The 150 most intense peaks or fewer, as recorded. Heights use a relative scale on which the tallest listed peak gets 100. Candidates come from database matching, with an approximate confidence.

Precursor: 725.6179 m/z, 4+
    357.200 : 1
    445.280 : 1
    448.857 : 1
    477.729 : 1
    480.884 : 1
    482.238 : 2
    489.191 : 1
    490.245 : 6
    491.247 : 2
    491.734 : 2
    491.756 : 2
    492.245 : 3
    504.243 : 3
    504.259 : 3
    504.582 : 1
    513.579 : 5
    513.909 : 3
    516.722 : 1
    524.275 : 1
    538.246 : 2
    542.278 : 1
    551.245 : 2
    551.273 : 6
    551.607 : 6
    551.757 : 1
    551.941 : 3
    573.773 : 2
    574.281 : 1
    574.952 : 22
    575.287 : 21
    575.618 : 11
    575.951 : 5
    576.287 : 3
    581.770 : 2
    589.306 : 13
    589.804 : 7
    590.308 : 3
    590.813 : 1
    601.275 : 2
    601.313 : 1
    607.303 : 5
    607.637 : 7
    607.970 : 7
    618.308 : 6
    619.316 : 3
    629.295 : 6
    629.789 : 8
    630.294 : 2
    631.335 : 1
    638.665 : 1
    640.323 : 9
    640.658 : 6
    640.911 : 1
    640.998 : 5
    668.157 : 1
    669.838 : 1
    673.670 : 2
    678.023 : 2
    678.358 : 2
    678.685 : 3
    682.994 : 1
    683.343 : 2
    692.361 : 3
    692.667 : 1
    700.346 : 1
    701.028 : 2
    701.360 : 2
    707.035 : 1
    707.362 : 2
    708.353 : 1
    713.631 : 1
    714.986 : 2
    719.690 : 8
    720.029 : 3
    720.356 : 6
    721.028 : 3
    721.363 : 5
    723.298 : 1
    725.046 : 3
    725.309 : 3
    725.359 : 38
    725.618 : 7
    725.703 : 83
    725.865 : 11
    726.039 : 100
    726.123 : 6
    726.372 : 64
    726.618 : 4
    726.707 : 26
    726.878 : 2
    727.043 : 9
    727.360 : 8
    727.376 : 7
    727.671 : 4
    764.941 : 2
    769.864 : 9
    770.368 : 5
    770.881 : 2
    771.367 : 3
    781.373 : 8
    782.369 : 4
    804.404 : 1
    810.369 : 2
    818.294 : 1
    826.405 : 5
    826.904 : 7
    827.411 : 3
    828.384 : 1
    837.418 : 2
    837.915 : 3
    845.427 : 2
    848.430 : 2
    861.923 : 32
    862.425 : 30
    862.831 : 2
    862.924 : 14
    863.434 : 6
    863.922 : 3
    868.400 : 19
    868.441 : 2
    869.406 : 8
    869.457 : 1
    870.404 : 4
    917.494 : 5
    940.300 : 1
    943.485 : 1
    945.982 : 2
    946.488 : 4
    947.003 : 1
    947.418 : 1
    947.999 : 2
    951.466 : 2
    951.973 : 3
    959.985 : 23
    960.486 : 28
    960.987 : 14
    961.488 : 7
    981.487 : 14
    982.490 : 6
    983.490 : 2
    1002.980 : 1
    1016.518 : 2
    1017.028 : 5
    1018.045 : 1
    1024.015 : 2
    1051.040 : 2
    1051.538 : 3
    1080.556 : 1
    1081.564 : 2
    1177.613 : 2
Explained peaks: 861.923: b14++, 862.425: b14++ iso1, 960.486: b16++ iso1, 959.985: b16++, 574.952: b14+++, 575.287: b14+++ iso1, 868.400: y7, 960.987: b16++ iso2, 862.924: b14++ iso2, 981.487: y8, 589.306: y10++, 575.618: b14+++ iso2, 725.865: precursor++++ iso1, 640.323: b16+++, 769.864: b12++, 781.373: y6, 869.406: y7 iso1, 629.789: b10-H2O++, 607.637: b15+++ iso1, 826.904: b13++ iso1, 607.970: b15+++ iso2, 589.804: y10++ iso1, 961.488: b16++ iso3, 725.618: precursor++++, 726.123: precursor++++ iso2, 982.490: y8 iso1, 640.658: b16+++ iso1, 490.245: y4, 551.273: b13+++, 618.308: y5, 551.607: b13+++ iso1, 513.579: b12+++, 607.303: b15+++, 770.368: b12++ iso1, 640.998: b16+++ iso2, 826.405: b13++, 575.951: b14+++ iso3, 782.369: y6 iso1, 870.404: y7 iso2, 513.909: b12+++ iso1, 590.308: y10++ iso2, 619.316: y5 iso1, 827.411: b13++ iso2, 951.973: b16-NH3++ iso1, 551.941: b13+++ iso2, 1051.538: b18-H2O++ iso1, 492.245: int(ISYQ), 1177.613: y10, 601.275: y5-NH3, 630.294: b10-H2O++ iso1, 1051.040: b18-H2O++, 983.490: y8 iso2, 482.238: y8-H2O++, 951.466: b16-NH3++, 1016.518: b17++, 491.247: y4 iso1, 678.023: b17+++, 947.999: y16++, 678.358: b17+++ iso1, 590.813: y10++ iso3, 707.035: b18+++, 1080.556: y9
Peptide matches:
1) SHRPFEHNDRYVIAPVISYQIDDK: highly likely
PTMs: none | Precursor error: +0.4 ppm | Share of listed intensity explained: 48% | Cleavages seen: 10 of 23 | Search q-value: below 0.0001 | Measured neutral mass: 2898.442 Da | Residues whose order the peaks leave open: S1-N8, D9-V12, I21-K24

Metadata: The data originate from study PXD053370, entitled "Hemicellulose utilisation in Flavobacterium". Organism(s): Flavobacterium sp. F52. Conditions of this sample: strain: DSM2064 (UW101); material: whole cells; medium: minimal A medium with glucose. The sample was digested using trypsin. Data acquired on Orbitrap Fusion.